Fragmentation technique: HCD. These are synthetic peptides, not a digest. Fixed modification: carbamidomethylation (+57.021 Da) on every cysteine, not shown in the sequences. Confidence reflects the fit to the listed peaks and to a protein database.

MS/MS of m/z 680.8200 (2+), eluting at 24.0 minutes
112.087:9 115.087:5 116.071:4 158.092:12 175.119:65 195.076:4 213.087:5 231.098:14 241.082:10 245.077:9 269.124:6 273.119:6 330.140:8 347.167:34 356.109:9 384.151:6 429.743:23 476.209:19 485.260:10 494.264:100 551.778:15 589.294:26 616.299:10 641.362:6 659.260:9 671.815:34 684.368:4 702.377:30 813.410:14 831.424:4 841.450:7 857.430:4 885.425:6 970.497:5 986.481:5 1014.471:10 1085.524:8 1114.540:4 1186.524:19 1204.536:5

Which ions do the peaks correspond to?
175.12: y1 +R | 347.17: y3 +GD | 476.21: y4 +E | 589.29: y5 +L | 702.38: y6 +L | 429.74: y7++ +R | 494.26: y8++ +E | 551.78: y9++ +D | 616.30: y10++ +E | 659.26: b5 | 885.43: b7 +LL | 1014.47: b8 +E | 1186.52: b10 +GD | 158.09: y1-NH3 | 273.12: y2-NH3 | 684.37: y6-H2O | 841.45: y7-NH3 | 970.50: y8-NH3 | 485.26: y8-H2O++ | 1085.52: y9-NH3 | 241.08: b2-H2O | 356.11: b3-H2O | 231.10: a2 | 857.43: a7 | 986.48: a8 | 671.82: precursor-H2O++ | 245.08: internal ED | 112.09: immonium R-NH3

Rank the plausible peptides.
EEDERLLEGDR
Probability correct: 0.99

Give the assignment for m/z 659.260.
m/z 659.260: b5, the first 5 residues (EEDER), charge 1+.